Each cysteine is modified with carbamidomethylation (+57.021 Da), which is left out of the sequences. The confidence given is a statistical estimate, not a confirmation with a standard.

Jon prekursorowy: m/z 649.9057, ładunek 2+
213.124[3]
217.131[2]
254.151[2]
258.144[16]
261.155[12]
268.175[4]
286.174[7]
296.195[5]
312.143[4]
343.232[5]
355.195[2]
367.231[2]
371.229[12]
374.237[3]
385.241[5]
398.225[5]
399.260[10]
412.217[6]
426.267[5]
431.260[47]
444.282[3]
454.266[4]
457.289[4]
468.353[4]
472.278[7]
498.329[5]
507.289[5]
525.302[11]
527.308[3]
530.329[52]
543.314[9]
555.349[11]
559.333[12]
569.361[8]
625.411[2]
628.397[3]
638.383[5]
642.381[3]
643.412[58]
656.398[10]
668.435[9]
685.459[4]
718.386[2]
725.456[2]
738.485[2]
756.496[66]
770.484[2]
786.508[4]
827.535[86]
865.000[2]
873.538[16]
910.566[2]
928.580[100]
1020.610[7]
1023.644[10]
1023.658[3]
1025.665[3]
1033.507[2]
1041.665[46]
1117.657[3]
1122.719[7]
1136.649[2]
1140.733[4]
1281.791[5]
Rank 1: SAVLTALIVGLGGK
Assignment confidence: 99%
Alternatives: none
Modifications: none
Elemental formula: C59H107N15O17
Cleavages seen: 10 of 13
Protein: Structural maintenance of chromosomes protein 6 (Smc6, Q924W5)
Location: 89-102
Protein's organism: Mus musculus
Precursor neutral mass: 1297.797 Da
Residues the ladder does not order: S1-A2, G12-K14
Matched peaks: y3+ (261.155) | y4+ (374.237) | y5+ (431.260) | y6+ (530.329) | y7+ (643.412) | y8+ (756.496) | y9+ (827.535) | y10+ (928.580) | y11+ (1041.665) | y12+ (1140.733) | b3+ (258.144) | b4+ (371.229) | b5+ (472.278) | b6+ (543.314) | b7+ (656.398) | y10-H2O+ (910.566) | y11-H2O+ (1023.658) | y12-H2O+ (1122.719) | b5-H2O+ (454.266) | b6-H2O+ (525.302) | b7-H2O+ (638.383) | a4+ (343.232) | a5+ (444.282) | a7+ (628.397) | int. LTA (286.174) | int. AVLT (385.241) | int. LTAL (399.260)

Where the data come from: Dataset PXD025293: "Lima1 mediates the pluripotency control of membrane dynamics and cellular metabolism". The biological material was derived from Mus musculus. Proteins were cut into peptides with trypsin. Measurements were performed with timsTOF Pro as the instrument. The software merged each recognised isotope cluster into one peak at charge 1.